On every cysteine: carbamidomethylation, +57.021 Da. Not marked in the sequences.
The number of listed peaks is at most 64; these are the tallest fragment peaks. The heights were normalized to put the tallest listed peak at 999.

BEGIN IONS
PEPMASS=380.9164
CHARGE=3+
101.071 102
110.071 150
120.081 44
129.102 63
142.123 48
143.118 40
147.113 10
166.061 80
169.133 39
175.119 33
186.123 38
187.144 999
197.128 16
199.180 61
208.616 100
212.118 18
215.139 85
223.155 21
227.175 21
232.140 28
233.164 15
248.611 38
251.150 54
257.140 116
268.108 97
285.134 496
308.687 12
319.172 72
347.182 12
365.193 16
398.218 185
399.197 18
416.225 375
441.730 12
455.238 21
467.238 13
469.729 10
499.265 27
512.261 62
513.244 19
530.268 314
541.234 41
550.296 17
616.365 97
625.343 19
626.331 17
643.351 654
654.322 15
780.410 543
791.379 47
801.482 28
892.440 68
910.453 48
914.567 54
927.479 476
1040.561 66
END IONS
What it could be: {"LLLGKPLATSK": "90%"}
Modified residues: none | Elemental formula: C53H97N13O14 | Calculated mass: 1139.7278 Da | Precursor mass error: -0.4 ppm | Bond coverage: 4 of 10
Ion assignments:
  147.113 y1 +K
  616.365 y6
  308.687 y6++
  801.482 y8 +GK
  914.567 y9 +L
  227.175 b2 +LL
  129.102 y1-H2O
  199.180 a2

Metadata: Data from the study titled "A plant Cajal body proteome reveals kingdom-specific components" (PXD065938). The biological material was derived from Nicotiana benthamiana. Cleavage enzyme: trypsin. The software merged each recognised isotope cluster into one peak at charge 1.